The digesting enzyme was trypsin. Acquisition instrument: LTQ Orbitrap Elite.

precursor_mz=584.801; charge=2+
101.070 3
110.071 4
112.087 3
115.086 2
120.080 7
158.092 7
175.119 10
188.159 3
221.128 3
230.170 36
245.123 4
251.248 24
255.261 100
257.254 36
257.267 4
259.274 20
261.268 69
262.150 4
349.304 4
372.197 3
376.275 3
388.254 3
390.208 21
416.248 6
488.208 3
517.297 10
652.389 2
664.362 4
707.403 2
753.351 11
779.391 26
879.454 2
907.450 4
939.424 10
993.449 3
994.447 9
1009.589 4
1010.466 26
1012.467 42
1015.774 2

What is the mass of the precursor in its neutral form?
1167.587 Da, which is the difference m/z − 1.00728 multiplied by 2.

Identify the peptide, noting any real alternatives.
(tmt)-WTFDQSR, confident, 99%

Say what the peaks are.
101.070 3 imm(Q)
110.071 4 ?
112.087 3 imm(R-NH3)
115.086 2 ?
120.080 7 imm(F)
158.092 7 y1-NH3
175.119 10 y1
188.159 3 ?
221.128 3 ?
230.170 36 intact tag
245.123 4 y2-NH3
251.248 24 ?
255.261 100 ?
257.254 36 ?
257.267 4 ?
259.274 20 ?
261.268 69 ?
262.150 4 y2
349.304 4 ?
372.197 3 y3-H2O
376.275 3 ?
388.254 3 a1
390.208 21 y3
416.248 6 b1
488.208 3 y4-NH3
517.297 10 b2
652.389 2 ?
664.362 4 b3
707.403 2 ?
753.351 11 y6
779.391 26 b4
879.454 2 a5
907.450 4 b5
939.424 10 ?
993.449 3 ?
994.447 9 ?
1009.589 4 ?
1010.466 26 ?
1012.467 42 ?
1015.774 2 ?